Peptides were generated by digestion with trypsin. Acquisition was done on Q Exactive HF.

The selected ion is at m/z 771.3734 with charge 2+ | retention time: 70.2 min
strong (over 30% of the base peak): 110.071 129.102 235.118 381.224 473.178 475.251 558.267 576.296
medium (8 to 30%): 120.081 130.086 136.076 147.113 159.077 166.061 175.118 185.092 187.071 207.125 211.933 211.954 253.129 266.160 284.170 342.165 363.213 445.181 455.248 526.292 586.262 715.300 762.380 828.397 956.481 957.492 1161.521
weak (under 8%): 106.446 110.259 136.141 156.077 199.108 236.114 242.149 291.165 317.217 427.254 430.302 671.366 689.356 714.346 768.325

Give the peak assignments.
147.113: y1 +K
284.170: y2 +H
381.224: y3 +P
956.481: y8
473.178: b4
586.262: b5 +I
715.300: b6 +E
828.397: b7 +L
1161.521: b10 +AFD
129.102: y1-H2O
130.086: y1-NH3
266.160: y2-H2O
363.213: y3-H2O
445.181: a4
558.267: a5
427.254: internal IELA
110.071: H immonium
120.081: F immonium
136.076: Y immonium

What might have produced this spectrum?
YGDHIELAFDPHK
Estimated probability: 0.99

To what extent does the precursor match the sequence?
m/z calculated: 771.3728. Resulting error: +0.8 ppm.